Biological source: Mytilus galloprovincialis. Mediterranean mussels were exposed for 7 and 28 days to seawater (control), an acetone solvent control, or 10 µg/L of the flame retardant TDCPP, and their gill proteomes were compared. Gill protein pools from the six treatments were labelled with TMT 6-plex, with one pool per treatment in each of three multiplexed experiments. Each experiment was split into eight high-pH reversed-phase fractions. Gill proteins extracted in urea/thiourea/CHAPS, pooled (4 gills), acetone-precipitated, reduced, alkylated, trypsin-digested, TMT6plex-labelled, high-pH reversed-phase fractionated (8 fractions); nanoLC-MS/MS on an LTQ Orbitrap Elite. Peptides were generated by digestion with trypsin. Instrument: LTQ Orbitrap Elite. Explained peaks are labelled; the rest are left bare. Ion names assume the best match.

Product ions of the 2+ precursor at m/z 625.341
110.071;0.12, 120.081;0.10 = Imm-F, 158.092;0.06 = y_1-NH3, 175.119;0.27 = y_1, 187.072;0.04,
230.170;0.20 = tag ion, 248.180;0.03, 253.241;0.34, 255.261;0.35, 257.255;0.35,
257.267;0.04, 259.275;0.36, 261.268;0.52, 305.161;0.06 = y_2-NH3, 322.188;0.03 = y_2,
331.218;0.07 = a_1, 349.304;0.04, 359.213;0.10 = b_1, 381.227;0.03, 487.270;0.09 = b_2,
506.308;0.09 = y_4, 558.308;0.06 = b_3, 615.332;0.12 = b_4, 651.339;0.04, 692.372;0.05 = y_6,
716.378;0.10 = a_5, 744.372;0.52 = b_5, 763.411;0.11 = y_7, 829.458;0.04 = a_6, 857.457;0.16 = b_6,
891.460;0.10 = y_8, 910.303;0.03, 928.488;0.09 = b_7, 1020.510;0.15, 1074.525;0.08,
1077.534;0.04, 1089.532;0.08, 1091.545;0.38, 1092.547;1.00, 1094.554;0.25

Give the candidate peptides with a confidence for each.
[TMT6plex]-EQAGEIAFR
Estimated probability: 0.99

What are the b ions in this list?
b1, b2, b3, b4, b5, b6 and b7.

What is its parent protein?
Rho GTPase-activating protein 8 (MGAL_10B034642, A0A8B6DT77), residues 90 to 98.